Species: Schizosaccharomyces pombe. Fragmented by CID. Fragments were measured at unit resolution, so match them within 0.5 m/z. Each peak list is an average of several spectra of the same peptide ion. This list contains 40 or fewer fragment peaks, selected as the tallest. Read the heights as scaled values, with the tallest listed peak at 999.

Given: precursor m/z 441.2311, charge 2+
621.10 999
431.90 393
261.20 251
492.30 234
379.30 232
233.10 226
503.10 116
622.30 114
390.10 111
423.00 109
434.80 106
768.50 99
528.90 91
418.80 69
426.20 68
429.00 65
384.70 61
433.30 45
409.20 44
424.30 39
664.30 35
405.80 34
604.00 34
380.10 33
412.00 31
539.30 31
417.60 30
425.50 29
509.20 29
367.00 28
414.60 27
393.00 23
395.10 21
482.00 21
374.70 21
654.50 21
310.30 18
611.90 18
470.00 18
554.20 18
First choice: IFELGM[+15.9949]R
P(correct): 98%
Elemental formula: C39H64N10O11S
Explained intensity: 69%
Backbone bonds with an ion: 4 of 6
Source protein: mRNA 3'-end-processing protein rna14 (rna14, O14233)
Residues: 497-503
Organism: Schizosaccharomyces pombe
Order not fixed by the main ion series: G5-R7
What each peak is:
- a2+, 233.10
- b2+, 261.20
- y3+, 379.30
- y3+ isotope, 380.10
- y6++, 384.70
- b3+, 390.10
- p-H2O++, 431.90
- y4+, 492.30
- b4+, 503.10
- y5+, 621.10
- y6+, 768.50